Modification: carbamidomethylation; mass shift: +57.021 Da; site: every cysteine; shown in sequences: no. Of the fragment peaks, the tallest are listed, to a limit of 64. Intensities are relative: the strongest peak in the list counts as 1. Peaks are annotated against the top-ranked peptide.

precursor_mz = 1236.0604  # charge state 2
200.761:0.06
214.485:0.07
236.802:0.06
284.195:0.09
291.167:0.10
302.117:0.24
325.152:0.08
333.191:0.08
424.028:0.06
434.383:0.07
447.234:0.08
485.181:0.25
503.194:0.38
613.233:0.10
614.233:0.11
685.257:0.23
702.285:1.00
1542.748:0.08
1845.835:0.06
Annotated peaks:
333.191 → y2 +WK
447.234 → y3 +N
302.117 → b2 +(fo)-LC
503.194 → b4 +NS
702.285 → b6 +QA
485.181 → b4-H2O
613.233 → b5-H2O
685.257 → b6-NH3
Leading candidate: (fo)-LCNSQAFIEGDVETGFIDNWK
Assignment confidence: 40%
Close rivals: anything else (60%)
Measured neutral mass: 2470.106 Da

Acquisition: The sample under study is from Sordaria macrospora. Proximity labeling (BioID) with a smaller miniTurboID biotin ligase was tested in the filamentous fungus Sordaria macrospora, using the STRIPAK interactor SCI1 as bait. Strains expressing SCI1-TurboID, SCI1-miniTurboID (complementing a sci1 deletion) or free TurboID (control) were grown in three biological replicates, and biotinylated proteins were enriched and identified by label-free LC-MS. Conditions of this sample: material: mycelium, biotin affinity-enriched proteins; medium: Biomalt maize medium. The protein sample was treated with trypsin for digestion. Spectrometer: Q Exactive HF. The peak lists were processed by MaxQuant, which moves fragments of known charge to their 1+ m/z.